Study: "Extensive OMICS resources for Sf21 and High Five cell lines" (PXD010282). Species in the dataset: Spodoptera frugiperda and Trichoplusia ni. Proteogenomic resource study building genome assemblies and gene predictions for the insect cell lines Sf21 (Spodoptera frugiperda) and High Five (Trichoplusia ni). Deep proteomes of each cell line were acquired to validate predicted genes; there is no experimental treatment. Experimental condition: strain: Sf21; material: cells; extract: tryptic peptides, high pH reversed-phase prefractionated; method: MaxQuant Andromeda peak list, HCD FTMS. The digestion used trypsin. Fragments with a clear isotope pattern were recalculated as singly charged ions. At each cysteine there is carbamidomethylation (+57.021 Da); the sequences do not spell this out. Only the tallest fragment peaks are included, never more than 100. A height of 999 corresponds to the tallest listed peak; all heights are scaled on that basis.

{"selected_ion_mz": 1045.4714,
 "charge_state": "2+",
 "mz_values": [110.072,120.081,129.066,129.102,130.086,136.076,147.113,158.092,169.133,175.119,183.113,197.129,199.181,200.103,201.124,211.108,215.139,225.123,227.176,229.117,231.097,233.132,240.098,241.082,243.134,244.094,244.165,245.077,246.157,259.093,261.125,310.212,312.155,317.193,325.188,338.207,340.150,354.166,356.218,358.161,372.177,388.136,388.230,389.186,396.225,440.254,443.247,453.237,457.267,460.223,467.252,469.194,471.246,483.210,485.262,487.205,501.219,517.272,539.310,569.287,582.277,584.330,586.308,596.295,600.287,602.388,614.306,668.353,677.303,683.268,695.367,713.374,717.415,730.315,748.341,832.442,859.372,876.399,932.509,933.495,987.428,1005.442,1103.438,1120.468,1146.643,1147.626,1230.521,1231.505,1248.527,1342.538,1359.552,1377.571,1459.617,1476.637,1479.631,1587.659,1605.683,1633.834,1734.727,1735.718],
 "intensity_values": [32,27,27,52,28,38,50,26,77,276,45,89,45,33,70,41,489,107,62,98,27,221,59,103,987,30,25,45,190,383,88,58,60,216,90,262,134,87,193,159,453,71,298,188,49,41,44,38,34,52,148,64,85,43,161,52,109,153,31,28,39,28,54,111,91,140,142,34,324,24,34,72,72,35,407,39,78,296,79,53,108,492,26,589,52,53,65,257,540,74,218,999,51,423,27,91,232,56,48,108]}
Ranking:
* ELLEEVEQDEQACEAAAR (0.99)
Molecular formula: C84H136N24O36S; Monoisotopic mass: 2088.9270 Da; Error: +0.6 ppm; Backbone bonds with an ion: 16 of 17; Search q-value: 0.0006; Neutral mass: 2088.928 Da; Order taken from the database: E1-L2
Labelled peaks: 158.09 is y1-NH3, 175.12 is y1, 199.18 is int LL-CO, 200.10 is int QA, 201.12 is int EV-CO, 211.11 is int EV-H2O, 215.14 is a2, 225.12 is b2-H2O, 227.18 is int LL, 229.12 is int EV, 231.10 is int EE-CO, 241.08 is int EE-H2O, 243.13 is b2, 244.09 is int QD, 245.08 is int DE, 246.16 is y2, 259.09 is int EE, 317.19 is y3, 338.21 is b3-H2O, 340.15 is int EEV-H2O, 354.17 is int LEE-H2O, 356.22 is b3, 358.16 is int EEV, 372.18 is int LEE, 388.23 is y4, 457.27 is a4, 467.25 is b4-H2O, 471.25 is int LEEV, 485.26 is b4, 487.21 is int EEVE, 517.27 is y5, 586.31 is a5, 596.30 is b5-H2O, 614.31 is b5, 677.30 is y6, 695.37 is b6-H2O, 713.37 is b6, 730.32 is y13-NH3(2+), 748.34 is y7, 859.37 is y8-NH3, 876.40 is y8, 987.43 is y9-H2O, 1005.44 is y9, 1103.44 is y10-NH3, 1120.47 is y10, 1230.52 is y11-H2O, 1231.51 is y11-NH3, 1248.53 is y11, 1359.55 is y12-H2O, 1377.57 is y12, 1459.62 is y13-NH3, 1476.64 is y13, 1587.66 is y14-H2O, 1605.68 is y14, 1734.73 is y15